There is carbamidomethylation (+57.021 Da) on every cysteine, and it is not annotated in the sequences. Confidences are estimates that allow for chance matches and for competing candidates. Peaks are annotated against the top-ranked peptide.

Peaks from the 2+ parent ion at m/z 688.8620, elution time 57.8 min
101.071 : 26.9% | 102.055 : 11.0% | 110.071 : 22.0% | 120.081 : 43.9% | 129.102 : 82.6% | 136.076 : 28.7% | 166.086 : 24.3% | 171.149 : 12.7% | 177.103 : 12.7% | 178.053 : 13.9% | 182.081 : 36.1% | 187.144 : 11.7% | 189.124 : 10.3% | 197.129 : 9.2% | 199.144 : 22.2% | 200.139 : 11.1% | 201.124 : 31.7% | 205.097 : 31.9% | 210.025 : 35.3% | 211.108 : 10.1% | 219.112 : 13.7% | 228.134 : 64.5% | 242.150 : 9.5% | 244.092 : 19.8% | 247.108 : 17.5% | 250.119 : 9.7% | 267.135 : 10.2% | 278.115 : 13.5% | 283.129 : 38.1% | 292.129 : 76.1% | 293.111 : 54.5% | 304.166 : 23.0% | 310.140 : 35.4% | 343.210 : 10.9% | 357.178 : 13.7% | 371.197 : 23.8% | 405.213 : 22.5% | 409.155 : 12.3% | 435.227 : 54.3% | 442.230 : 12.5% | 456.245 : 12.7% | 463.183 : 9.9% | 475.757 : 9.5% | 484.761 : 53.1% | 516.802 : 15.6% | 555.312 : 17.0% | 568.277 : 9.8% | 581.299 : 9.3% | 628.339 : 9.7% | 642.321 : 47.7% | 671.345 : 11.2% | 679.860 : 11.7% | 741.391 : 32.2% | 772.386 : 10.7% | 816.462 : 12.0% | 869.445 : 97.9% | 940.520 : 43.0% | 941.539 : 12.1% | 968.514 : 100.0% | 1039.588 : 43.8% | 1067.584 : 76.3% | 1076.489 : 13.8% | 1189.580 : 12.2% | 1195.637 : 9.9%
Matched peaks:
m/z 101.071: imm(Q)
m/z 136.076: imm(Y)
m/z 171.149: int(VV-CO)
m/z 182.081: y(1)
m/z 197.129: int(VP)
m/z 199.144: int(VV)
m/z 200.139: int(VQ-CO)
m/z 228.134: int(VQ)
m/z 292.129: y(2)-H2O
m/z 293.111: y(2)-NH3
m/z 310.140: y(2)
m/z 343.210: b(3)
m/z 371.197: b(7)^2
m/z 435.227: b(8)^2
m/z 442.230: int(DVQV)
m/z 475.757: b(9)-H2O^2
m/z 484.761: b(9)^2
m/z 642.321: b(6)
m/z 679.860: precursor-H2O^2
m/z 741.391: b(7)
m/z 869.445: b(8)
m/z 940.520: a(9)
m/z 968.514: b(9)
m/z 1039.588: a(10)
m/z 1067.584: b(10)
m/z 1195.637: b(11)
Peptide: SRVPSDVQVVQY
Match probability: 99%
Modifications: none; Molecular formula: C60H97N17O20; Explained intensity: 59%; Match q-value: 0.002; From protein: Multiple C2 and transmembrane domain-containing protein 1 (MCTP1, Q6DN14); Location: 968-979; Measured neutral mass: 1375.709 Da; Residues whose order the peaks leave open: S1-V3, P4-D6

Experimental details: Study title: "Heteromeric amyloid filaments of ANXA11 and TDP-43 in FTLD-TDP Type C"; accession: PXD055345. Material from Homo sapiens was analysed. The sample: material: prefrontal cortex, sarkosyl-insoluble filament extract; clinical group: FTLD-TDP type C; extract: sarkosyl-insoluble, chymotrypsin digest; fraction: 2. The protease used was chymotrypsin. Tandem mass spectra were obtained on Q Exactive Plus by means of HCD fragmentation.